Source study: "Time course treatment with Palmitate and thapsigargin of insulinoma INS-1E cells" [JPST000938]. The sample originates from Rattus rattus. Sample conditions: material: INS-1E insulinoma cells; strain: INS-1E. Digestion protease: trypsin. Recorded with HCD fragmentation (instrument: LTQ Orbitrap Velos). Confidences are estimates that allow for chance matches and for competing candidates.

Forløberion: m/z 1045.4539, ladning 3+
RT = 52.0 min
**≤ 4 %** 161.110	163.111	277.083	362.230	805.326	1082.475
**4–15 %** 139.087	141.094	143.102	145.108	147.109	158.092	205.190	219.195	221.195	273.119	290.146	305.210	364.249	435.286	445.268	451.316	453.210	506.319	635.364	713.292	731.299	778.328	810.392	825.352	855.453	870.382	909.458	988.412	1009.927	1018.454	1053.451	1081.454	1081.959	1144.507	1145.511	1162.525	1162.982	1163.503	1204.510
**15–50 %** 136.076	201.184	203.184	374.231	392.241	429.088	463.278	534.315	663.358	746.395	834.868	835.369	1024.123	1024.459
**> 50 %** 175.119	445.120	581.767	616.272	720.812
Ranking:
1) (+304.21)-SAAEM(+15.99)YGSSFDLDYDFQRDYYDR (prob. 99%)
Elemental formula: C131[13C]7H192N33[15N]O48S
Theoretical neutral mass: 3133.3554 Da
Explained intensity: 71%
Cleavages seen: 15 of 22
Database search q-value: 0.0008
Protein: Heterogeneous nuclear ribonucleoprotein C (Hnrnpc, G3V9R8)
Residues the ladder does not order: G7-D11, Y14-D15, F16-R18
Peak identities: 136.076 Imm-Y; 158.092 y1-NH3; 175.119 y1; 273.119 y2-NH3; 277.083 int(EM(+15.99)); 290.146 y2; 305.210 tag ion; 364.249 a1; 392.241 b1; 435.286 a2; 445.268 b2-H2O; 453.210 y3; 463.278 b2; 506.319 a3; 534.315 b3; 581.767 y8++; 616.272 y4; 635.364 a4; 663.358 b4; 713.292 y5-H2O; 720.812 y10++; 731.299 y5; 746.395 b5-CH4SO; 778.328 y11++; 810.392 b5; 834.868 y12++; 835.369 y12++ isotope; 870.382 y6-NH3; 909.458 b6-CH4SO; 1024.123 parent-CH4SO+++; 1024.459 parent-CH4SO+++ isotope; 1081.454 y17++; 1081.959 y17++ isotope; 1082.475 y17++ 2nd isotope; 1144.507 y8-H2O; 1145.511 y8-NH3; 1162.525 y8; 1162.982 y18++; 1163.503 y18++ isotope